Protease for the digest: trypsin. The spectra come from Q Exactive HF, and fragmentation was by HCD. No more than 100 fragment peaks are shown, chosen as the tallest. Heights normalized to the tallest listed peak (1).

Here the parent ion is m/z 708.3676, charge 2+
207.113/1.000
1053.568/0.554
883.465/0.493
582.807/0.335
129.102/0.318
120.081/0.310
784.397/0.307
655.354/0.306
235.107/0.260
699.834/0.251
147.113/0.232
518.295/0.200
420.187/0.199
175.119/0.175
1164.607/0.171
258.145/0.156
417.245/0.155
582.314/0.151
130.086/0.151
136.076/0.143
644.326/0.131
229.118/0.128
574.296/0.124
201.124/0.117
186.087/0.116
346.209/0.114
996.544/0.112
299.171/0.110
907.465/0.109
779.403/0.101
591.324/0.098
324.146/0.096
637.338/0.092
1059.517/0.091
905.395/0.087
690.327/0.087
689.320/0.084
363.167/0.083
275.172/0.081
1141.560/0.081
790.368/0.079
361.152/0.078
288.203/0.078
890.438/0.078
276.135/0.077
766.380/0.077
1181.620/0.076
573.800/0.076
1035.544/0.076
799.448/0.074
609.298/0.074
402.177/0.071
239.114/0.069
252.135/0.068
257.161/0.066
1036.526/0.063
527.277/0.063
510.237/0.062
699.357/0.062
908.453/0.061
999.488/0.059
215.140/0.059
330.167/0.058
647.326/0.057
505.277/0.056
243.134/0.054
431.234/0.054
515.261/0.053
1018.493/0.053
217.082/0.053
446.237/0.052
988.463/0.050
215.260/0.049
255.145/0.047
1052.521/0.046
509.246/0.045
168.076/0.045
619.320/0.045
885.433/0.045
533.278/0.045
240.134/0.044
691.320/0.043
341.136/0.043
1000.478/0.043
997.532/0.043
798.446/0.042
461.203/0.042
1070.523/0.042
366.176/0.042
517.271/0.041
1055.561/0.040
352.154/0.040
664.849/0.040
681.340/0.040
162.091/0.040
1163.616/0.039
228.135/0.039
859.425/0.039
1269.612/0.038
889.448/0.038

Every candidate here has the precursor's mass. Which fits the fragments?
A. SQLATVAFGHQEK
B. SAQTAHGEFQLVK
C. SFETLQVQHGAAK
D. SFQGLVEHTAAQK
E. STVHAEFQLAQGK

It's D: SFQGLVEHTAAQK.

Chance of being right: 99%
Explained peaks: Imm-F (120.081), y(1)-H2O (129.102), y(1)-NH3 (130.086), y(1) (147.113), internal QG (186.087), internal VE-CO (201.124), a(2) (207.113), internal VE (229.118), b(2) (235.107), internal HT (239.114), y(2)-H2O (257.161), y(2)-NH3 (258.145), y(2) (275.172), internal FQ (276.135), internal QGL (299.171), y(3) (346.209), b(3) (363.167), internal VEH (366.176), b(4)-H2O (402.177), y(4) (417.245), b(4) (420.187), internal FQGL (446.237), a(5) (505.277), b(5)-H2O (515.261), y(5) (518.295), b(5) (533.278), y(11)-H2O^2+ (582.314), y(11)-NH3^2+ (582.807), y(11)^2+ (591.324), y(6)-H2O (637.338), y(6) (655.354), y(12)^2+ (664.849), precursor-H2O^2+ (699.357), y(7)-H2O (766.380), y(7) (784.397), y(8) (883.465), y(9) (996.544), b(9) (999.488), y(10)-H2O (1035.544), y(10)-NH3 (1036.526), b(10)-H2O (1052.521), y(10) (1053.568), b(10) (1070.523), b(11) (1141.560), y(11)-H2O (1163.616), y(11)-NH3 (1164.607), y(11) (1181.620), b(12) (1269.612)